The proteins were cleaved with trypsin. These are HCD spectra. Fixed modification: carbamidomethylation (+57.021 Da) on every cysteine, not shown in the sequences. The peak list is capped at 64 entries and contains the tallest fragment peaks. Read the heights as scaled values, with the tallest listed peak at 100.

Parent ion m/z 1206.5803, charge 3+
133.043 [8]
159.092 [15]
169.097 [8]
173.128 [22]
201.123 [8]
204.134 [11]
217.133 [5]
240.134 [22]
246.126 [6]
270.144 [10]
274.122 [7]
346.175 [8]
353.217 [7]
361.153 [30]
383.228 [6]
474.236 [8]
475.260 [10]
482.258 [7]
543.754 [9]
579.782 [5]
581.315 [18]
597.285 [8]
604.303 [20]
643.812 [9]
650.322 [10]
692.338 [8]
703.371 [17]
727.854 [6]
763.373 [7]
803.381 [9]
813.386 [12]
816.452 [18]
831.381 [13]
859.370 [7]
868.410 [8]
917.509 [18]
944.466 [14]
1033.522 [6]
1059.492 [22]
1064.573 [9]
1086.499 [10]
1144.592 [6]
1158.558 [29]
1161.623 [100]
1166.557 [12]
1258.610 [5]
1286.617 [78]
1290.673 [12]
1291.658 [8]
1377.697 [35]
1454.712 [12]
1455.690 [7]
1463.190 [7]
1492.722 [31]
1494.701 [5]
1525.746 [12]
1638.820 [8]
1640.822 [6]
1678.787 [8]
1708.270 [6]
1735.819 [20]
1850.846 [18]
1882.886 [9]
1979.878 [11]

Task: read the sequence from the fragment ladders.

The precursor m/z of 1206.5803 at charge 3+ translates to a neutral mass of 3616.719 Da.

From the C-terminus, the y series, with water plus one proton (19.018) as its origin:
y2 204.134: +185.116 = a mass that would fit G + K
y4 475.260: +271.126 = a mass that would fit D + R
y5 604.303: +129.043 = E
y6 703.371: +99.068 = V
y7 816.452: +113.081 = L/I
y8 917.509: +101.057 = T
y9 1064.573: +147.064 = F
y10 1161.623: +97.050 = P
y11 1290.673: +129.050 = E
y12 1377.697: +87.024 = S
y13 1492.722: +115.025 = D
y14 1678.787: +186.065 = W
y15 1735.819: +57.032 = G
y16 1850.846: +115.027 = D
y17 1979.878: +129.032 = E
The last y ion falls 1637.85 short of MH+, which corresponds to an unresolved gap

b series | from N-terminus | start H+ (1.007):
b2 201.123: +200.116 = a mass that would fit L/I + S, or T + V
b3 361.153: +160.030 = C(+57.02)
b4 474.236: +113.083 = L/I
b 831.381: +357.145 = an unresolved gap
b 944.466: +113.085 = L/I
b 1059.492: +115.026 = D
b 1158.558: +99.066 = V
b 1286.617: +128.059 = Q
b 1454.712: +168.095 = a mass that would fit A + P
b 1525.746: +71.034 = A
b 1638.820: +113.074 = L/I
b 1882.886: +244.066 = a mass that would fit D + E

These steps get as far as [gap 200.116]CL[gap 357.145]LDVQ[gap 168.095]ALEDGWDSEPFTLVE[gap 271.126][gap 185.116], leaving the gaps open. Mass does not tell L from I, so L stands for either.

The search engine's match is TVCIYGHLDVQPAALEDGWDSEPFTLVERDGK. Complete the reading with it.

TV weighs 200.116, for the gap of 200.116.
YGH weighs 357.144, for the gap of 357.145.
PA weighs 168.090, for the gap of 168.095.
RD weighs 271.128, for the gap of 271.126.
GK weighs 185.116, for the gap of 185.116.
Its calculated mass is 3616.714 Da, and the precursor gives 3616.719.

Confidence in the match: 99%
Ions assigned: immonium C(cam) (133.04), immonium W (159.09), int(PA) (169.10), a2 (173.13), b2 (201.12), y2 (204.13), int(PAA) (240.13), int(CI-CO) (246.13), int(CI) (274.12), int(PFT) (346.18), int(PAAL) (353.22), b3 (361.15), b4 (474.24), y4 (475.26), int(PAALE) (482.26), b10^2+ (579.78), y10^2+ (581.32), int(PAALED) (597.29), y5 (604.30), b11^2+ (643.81), b12^2+ (692.34), y6 (703.37), b13^2+ (727.85), b14^2+ (763.37), a7 (803.38), y7 (816.45), b7 (831.38), y15^2+ (868.41), y8 (917.51), b8 (944.47), b9 (1059.49), y9 (1064.57), y10-NH3 (1144.59), b10 (1158.56), y10 (1161.62), y21^2+ (1166.56), b11 (1286.62), y11 (1290.67), y12 (1377.70), b13 (1454.71), y13 (1492.72), b14 (1525.75), b15 (1638.82), y14 (1678.79), y15 (1735.82), y16 (1850.85), b17 (1882.89), y17 (1979.88)